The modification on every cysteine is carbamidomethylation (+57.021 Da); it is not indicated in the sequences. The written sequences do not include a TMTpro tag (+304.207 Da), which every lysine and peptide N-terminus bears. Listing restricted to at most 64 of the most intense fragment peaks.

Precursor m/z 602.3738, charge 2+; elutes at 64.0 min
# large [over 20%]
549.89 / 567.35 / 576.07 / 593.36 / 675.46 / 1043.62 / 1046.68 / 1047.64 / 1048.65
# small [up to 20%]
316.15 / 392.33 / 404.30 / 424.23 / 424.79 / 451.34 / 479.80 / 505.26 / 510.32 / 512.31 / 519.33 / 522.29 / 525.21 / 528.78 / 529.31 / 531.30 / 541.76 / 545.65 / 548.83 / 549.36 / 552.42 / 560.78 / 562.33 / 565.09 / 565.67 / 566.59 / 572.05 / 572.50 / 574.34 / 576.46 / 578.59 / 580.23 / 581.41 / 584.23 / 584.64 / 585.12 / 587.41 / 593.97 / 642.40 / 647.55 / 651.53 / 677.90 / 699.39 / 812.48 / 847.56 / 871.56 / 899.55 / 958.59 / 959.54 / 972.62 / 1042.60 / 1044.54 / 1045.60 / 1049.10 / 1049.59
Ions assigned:
m/z 529.31: y_5+
m/z 642.40: y_6+ +I
m/z 699.39: y_7+ +G
m/z 812.48: y_8+ +L
m/z 392.33: b_1+ +S
m/z 505.26: b_2+ +L
m/z 562.33: b_3+ +G
m/z 675.46: b_4+ +I
m/z 871.56: b_6+ +PV
m/z 972.62: b_7+ +T
m/z 316.15: y_3-NH3+
m/z 512.31: y_5-NH3+
m/z 593.36: precursor-H2O++
Suggested sequence: SLGIPVTGR, probability 90%
Modifications: only the fixed ones; Theoretical neutral mass: 1202.7308 Da; Precursor mass error: +1.9 ppm; Share of listed intensity explained: 18%; Backbone bonds with an ion: 6 of 8; From protein: DNA 3'-5' helicase (KY5_6030c, A0A291QHL9); Location: 519-527; Organism: Streptomyces formicae

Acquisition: organism=Streptomyces formicae. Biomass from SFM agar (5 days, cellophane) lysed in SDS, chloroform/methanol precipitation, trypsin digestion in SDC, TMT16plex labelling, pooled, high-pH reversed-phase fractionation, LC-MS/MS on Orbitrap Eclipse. Experimental condition: material: whole-cell biomass; medium: SFM agar; time: 5 days growth. Proteolysis: trypsin. The mass spectrometer used was Orbitrap Eclipse, with CID as the fragmentation method. MS2 resolution: low (0.5 m/z tolerance).